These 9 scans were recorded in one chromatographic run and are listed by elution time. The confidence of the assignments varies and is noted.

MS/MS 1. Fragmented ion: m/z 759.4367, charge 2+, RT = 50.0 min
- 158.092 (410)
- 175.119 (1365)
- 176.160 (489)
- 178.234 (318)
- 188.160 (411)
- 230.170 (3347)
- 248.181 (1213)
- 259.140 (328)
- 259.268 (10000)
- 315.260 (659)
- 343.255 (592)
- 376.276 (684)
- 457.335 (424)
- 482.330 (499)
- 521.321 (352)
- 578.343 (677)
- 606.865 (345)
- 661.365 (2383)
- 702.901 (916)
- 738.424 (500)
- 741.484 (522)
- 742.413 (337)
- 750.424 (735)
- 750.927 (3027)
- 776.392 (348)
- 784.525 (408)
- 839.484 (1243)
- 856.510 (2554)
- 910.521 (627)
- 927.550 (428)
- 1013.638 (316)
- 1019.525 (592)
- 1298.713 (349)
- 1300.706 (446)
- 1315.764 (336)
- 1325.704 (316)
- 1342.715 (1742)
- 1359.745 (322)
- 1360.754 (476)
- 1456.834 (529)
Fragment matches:
  158.092 y1-NH3
  175.119 y1
  230.170 whole tag
  259.140 y2-NH3
  315.260 a1
  343.255 b1
  482.330 b2-NH3
  661.365 y6
  741.484 b4
  750.424 p-NH3 2+
  750.927 p-NH3 2+ iso1
  776.392 y7
  839.484 b5-NH3
  856.510 b5
  910.521 b6-NH3
  927.550 b6
Plausible peptides:
  [TMT6plex]-LRIEDALNSTR with an M+1 precursor: 99%
Monoisotopic mass: 1515.8572 Da
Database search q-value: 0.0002
Protein: Chaperonin GroEL (groEL, P28598)

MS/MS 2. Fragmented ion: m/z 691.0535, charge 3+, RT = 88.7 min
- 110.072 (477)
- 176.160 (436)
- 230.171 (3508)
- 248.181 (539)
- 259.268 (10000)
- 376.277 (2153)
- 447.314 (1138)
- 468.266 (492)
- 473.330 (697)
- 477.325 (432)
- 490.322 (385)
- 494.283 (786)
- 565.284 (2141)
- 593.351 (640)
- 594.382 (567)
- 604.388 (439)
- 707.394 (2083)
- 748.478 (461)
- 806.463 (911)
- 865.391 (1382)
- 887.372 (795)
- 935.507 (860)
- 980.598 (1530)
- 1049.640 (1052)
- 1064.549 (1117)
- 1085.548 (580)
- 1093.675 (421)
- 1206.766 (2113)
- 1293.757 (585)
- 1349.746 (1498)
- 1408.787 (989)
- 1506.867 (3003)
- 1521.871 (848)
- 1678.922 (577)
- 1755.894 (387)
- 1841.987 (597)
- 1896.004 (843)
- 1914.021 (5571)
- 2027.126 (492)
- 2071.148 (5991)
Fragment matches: none made
Plausible peptides: unknown

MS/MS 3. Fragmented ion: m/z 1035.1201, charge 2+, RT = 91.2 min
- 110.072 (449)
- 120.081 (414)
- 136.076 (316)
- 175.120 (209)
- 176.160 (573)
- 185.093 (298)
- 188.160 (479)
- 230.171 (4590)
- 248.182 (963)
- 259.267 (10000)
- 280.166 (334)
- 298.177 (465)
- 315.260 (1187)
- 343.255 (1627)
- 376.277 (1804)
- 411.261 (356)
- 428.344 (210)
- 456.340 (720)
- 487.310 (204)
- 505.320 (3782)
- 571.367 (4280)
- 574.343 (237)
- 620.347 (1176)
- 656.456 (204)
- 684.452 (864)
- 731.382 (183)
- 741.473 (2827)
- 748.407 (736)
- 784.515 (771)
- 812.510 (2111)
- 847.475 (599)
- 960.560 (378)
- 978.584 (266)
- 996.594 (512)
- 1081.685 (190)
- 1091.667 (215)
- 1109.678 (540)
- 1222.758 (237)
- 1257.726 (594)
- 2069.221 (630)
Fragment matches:
  185.093 PS internal
  230.171 whole tag
  280.166 PSI-H2O internal
  298.177 PSI internal
  315.260 a1
  343.255 b1
  376.277 y1
  411.261 PSII internal
  428.344 a2
  456.340 b2
  487.310 y2-H2O
  505.320 y2
  571.367 b3
  620.347 y3
  656.456 a4
  684.452 b4
  731.382 y4-NH3
  741.473 b5
  748.407 y4
  784.515 a6
  812.510 b6
  847.475 y5
  960.560 y6
  978.584 b8-H2O
  996.594 b8
  1081.685 a9
  1091.667 b9-H2O
  1109.678 b9
  1222.758 b10
  1257.726 y9
  2069.221 p
Plausible peptides:
  [TMT6plex]-LLDLGAPSIIVQN[Deamidated]EK[TMT6plex]: 99%
Monoisotopic mass: 2068.2186 Da
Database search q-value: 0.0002
Protein: DNA-directed RNA polymerase subunit beta' (rpoC, P37871)

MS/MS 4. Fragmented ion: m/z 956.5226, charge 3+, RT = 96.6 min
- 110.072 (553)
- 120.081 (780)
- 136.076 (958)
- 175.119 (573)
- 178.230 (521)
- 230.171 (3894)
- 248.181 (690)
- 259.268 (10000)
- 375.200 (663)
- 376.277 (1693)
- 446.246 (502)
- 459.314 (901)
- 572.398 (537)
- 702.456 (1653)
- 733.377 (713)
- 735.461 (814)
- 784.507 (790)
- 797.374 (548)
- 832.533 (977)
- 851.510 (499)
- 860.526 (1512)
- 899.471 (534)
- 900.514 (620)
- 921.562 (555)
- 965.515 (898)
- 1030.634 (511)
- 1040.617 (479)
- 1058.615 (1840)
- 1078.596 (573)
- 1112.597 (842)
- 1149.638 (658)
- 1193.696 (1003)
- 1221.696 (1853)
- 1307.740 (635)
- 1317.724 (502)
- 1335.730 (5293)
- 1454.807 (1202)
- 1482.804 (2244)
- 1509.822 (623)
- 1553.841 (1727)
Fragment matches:
  120.081 imm. F
  136.076 imm. Y
  230.171 whole tag
  376.277 y1
  459.314 y2-CH4SO
  572.398 y3-CH4SO
  702.456 b2
  735.461 y4-CH4SO
  832.533 a4
  860.526 b4
  965.515 y6-CH4SO
  1040.617 b6-H2O
  1078.596 y7-CH4SO
  1149.638 y8-CH4SO
  1193.696 a7
  1221.696 b7
  1307.740 a8
  1317.724 b8-H2O
  1335.730 b8
  1454.807 a9
  1482.804 b9
  1553.841 b10
Plausible peptides:
  [TMT6plex]-K[TMT6plex]DGTPTYNFAVAIDDYLM[Oxidation]K[TMT6plex] with an M+2 precursor: 90%
Monoisotopic mass: 2864.5239 Da
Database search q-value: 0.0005
Protein: Glutamate--tRNA ligase (gltX, P22250)

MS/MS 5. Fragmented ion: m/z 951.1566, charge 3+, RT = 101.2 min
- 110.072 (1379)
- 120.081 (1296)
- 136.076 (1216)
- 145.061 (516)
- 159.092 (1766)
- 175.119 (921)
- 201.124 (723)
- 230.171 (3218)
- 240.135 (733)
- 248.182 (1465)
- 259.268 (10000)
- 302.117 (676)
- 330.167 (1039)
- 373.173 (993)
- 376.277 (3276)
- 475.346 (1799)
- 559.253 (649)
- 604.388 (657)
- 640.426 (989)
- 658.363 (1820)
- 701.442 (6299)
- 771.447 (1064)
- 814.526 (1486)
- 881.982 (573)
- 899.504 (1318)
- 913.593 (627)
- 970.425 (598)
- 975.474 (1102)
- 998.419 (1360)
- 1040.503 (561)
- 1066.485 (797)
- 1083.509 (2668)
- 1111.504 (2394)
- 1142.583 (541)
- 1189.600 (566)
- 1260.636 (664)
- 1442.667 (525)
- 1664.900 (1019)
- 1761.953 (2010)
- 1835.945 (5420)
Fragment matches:
  120.081 imm. F
  136.076 imm. Y
  175.119 y1
  230.171 whole tag
  658.363 b4
  771.447 b5
  899.504 b6
  975.474 y7
  1040.503 y17 2+
  1142.583 b8
  1189.600 y9
  1260.636 y10
Plausible peptides:
  [TMT6plex]-EGLEIQNESM[Oxidation]TLATITFQNYFR with an M+1 precursor: 85%
Monoisotopic mass: 2849.4109 Da
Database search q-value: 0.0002
Protein: Protein translocase subunit SecA (secA, P28366)

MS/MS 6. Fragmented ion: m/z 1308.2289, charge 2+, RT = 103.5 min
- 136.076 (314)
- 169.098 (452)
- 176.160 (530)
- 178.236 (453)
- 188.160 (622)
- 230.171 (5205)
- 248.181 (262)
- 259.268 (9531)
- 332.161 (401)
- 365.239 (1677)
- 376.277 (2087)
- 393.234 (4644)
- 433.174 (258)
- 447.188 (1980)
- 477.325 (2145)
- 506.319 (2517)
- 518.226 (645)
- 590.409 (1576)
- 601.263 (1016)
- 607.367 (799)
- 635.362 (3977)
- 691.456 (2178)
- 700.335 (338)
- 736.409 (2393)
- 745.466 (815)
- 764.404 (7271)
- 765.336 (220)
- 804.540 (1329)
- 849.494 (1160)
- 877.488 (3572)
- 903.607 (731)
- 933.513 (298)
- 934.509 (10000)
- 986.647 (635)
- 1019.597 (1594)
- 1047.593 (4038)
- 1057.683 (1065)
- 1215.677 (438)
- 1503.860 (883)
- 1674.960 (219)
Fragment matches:
  136.076 imm. Y
  169.098 PA internal
  230.171 whole tag
  332.161 PAY internal
  365.239 a1
  376.277 y1
  393.234 b1
  433.174 DAM[Oxidation]V internal
  447.188 PAYD internal
  477.325 y2
  506.319 b2
  518.226 PAYDA internal
  590.409 y3
  607.367 a3
  635.362 b3
  691.456 y4
  736.409 a4
  764.404 b4
  804.540 y5
  849.494 a5
  877.488 b5
  903.607 y6
  934.509 b6
  986.647 y7-CH4SO
  1019.597 a7
  1047.593 b7
  1057.683 y8-CH4SO
  1215.677 b9
  1503.860 y12-CH4SO
Plausible peptides:
  [TMT6plex]-YIEELGLPAYDAM[Oxidation]VLTLTK[TMT6plex] with an M+1 precursor: 99%
Monoisotopic mass: 2613.4381 Da
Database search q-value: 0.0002
Protein: Aspartyl/glutamyl-tRNA(Asn/Gln) amidotransferase subunit B (gatB, A0A086DQ38)

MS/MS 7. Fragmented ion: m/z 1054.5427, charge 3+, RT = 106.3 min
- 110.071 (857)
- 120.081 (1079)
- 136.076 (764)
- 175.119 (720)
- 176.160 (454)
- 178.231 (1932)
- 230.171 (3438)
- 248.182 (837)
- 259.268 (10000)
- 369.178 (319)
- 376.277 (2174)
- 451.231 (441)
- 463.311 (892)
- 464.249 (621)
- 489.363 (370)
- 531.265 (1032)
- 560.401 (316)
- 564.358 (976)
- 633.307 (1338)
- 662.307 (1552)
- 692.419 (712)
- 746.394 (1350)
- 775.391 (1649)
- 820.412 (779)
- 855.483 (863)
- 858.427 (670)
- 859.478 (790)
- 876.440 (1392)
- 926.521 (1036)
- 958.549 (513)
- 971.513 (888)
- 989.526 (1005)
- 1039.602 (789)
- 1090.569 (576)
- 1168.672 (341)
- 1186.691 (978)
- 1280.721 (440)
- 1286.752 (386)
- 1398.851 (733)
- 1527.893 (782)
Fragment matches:
  136.076 imm. Y
  230.171 whole tag
  376.277 y1
  463.311 y2
  531.265 b3
  564.358 y3
  662.307 b4
  692.419 y4
  775.391 b5
  855.483 y5
  858.427 b6-H2O
  876.440 b6
  926.521 y6
  971.513 b7-H2O
  989.526 b7
  1039.602 y7
  1090.569 b8
Plausible peptides:
  [TMT6plex]-DADMITITGC[Carbamidomethyl]GNDLIDSVLAYQTSK[TMT6plex] with an M+2 precursor: 95%
Monoisotopic mass: 3158.5881 Da
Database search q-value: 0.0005
Protein: Spore germination lipase LipC (lipC, P42969)

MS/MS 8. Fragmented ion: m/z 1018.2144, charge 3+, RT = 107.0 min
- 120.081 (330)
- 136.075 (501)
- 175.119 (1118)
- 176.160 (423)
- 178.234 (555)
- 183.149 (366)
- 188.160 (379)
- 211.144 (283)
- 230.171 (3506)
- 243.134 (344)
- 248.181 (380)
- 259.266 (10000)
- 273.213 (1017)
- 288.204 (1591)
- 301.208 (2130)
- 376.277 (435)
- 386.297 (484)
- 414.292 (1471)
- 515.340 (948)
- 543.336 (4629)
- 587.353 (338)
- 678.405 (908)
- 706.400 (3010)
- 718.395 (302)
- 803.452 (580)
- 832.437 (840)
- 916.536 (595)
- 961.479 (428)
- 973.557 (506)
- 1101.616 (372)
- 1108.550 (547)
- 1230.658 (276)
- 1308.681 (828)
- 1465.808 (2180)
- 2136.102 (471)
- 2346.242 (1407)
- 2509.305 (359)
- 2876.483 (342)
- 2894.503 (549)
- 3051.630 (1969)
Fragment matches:
  120.081 imm. F
  136.075 imm. Y
  175.119 y1
  183.149 PL-CO internal
  211.144 PL internal
  230.171 whole tag
  243.134 LE internal
  273.213 a1
  288.204 y2
  301.208 b1
  386.297 a2
  414.292 b2
  515.340 a3
  543.336 b3
  587.353 y5
  678.405 a4
  706.400 b4
  718.395 y6
  803.452 b5
  832.437 y7
  916.536 b6
  961.479 y8
  973.557 b7
  1101.616 b8
  1108.550 y9
  1230.658 b9
  1465.808 y10
  2136.102 y16
  2346.242 y18
  2509.305 y19
  3051.630 p
Plausible peptides:
  [TMT6plex]-ALEYPLGQELQDK[TMT6plex]FENMGIEIR with an M+1 precursor: 99%
Monoisotopic mass: 3050.6153 Da
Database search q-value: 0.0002
Protein: Spore photoproduct lyase (splB, P37956)

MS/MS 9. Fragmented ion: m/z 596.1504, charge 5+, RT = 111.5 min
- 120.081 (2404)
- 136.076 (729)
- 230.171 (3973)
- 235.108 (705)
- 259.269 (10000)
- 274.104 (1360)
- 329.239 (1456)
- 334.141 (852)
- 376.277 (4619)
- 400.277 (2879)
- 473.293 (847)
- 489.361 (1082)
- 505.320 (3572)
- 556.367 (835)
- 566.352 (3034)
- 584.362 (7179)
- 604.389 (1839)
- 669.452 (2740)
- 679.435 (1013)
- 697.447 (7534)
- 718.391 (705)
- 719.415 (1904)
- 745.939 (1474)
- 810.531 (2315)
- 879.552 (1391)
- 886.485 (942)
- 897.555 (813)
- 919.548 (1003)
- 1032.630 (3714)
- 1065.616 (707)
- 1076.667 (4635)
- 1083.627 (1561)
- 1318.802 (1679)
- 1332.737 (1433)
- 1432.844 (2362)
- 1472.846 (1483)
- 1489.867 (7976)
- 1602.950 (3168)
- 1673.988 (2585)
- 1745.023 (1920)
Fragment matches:
  120.081 imm. F
  230.171 whole tag
  274.104 SAD internal
  329.239 b1
  334.141 ADF internal
  376.277 y1
  400.277 b2
  473.293 K[TMT6plex]D internal
  505.320 y2
  556.367 a4
  566.352 b4-H2O
  584.362 b4
  604.389 y3
  669.452 a5
  679.435 b5-H2O
  697.447 b5
  719.415 y4
  810.531 b6
  879.552 b7-H2O
  897.555 b7
  1065.616 b9-H2O
  1076.667 y5
  1083.627 b9
  1318.802 y7
  1432.844 y8
  1472.846 y9-NH3
  1489.867 y9
  1602.950 y10
  1673.988 y11
  1745.023 y12
Plausible peptides:
  [TMT6plex]-VAPSILSADFAALGNEIK[TMT6plex]DVEK[TMT6plex] with an M+2 precursor: 99%
Monoisotopic mass: 2973.6995 Da
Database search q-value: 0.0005
Protein: Ribulose-phosphate 3-epimerase (rpe, O34557)

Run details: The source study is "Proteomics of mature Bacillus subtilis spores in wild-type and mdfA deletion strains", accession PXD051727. organism=Bacillus subtilis PY79. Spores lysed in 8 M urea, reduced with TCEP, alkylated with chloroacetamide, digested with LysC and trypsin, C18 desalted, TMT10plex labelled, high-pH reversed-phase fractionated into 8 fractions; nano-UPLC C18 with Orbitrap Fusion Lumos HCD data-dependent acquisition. Experimental condition: strain: PY79; material: mature spores; extract: high pH reversed-phase peptide fraction; fraction: 5. The enzyme used for digestion was trypsin.